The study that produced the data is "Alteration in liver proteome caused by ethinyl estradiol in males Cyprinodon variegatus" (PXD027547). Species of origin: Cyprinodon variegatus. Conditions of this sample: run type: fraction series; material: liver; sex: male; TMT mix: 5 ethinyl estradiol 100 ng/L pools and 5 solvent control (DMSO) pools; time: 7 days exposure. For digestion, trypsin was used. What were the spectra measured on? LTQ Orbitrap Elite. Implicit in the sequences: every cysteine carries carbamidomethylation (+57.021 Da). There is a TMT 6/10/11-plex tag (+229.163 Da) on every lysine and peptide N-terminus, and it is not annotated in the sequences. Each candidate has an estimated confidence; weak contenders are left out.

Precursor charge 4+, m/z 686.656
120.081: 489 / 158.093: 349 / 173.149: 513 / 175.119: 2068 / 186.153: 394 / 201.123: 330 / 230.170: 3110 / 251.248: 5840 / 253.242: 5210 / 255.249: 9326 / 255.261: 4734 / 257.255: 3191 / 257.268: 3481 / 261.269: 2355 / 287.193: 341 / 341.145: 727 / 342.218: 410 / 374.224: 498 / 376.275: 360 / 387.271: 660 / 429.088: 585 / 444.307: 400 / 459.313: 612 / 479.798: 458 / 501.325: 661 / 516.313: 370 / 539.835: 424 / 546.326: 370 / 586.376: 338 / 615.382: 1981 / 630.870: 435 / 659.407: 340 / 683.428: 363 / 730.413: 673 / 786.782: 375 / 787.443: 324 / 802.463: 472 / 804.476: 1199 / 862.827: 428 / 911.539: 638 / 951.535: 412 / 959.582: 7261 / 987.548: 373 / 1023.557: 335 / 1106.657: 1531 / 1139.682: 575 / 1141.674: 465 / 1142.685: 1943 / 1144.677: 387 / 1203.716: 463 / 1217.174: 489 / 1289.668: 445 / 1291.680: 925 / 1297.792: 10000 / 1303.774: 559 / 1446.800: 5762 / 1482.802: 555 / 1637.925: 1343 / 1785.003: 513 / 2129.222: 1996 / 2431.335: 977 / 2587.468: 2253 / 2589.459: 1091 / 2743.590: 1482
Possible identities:
- GSIKDFPGADPLKDVEVLR	very strong, 99%
Molecular formula: C116[13C]12H210N27[15N]3O35 | Calculated mass: 2742.5889 Da | Intensity explained: 45% | Cleavages seen: 12 of 18 | Measured neutral mass: 2742.595 Da | Order taken from the database: I3-D5, A9-D10, P11-K13, V17-L18
Peak assignments:
* 120.081 = imm. F
* 158.093 = y1-NH3
* 175.119 = y1
* 230.170 = tag ion
* 287.193 = b1
* 341.145 = int. PGAD
* 374.224 = b2
* 387.271 = y3
* 459.313 = a3
* 516.313 = y4
* 586.376 = int. IKD
* 615.382 = y5
* 630.870 = b8++
* 683.428 = int. DPLK
* 730.413 = y6
* 911.539 = int. PLKDVE
* 959.582 = b5
* 1106.657 = b6
* 1203.716 = b7
* 1297.792 = y9
* 1446.800 = b10
* 1637.925 = y13
* 1785.003 = y14
* 2129.222 = b14
* 2743.590 = prec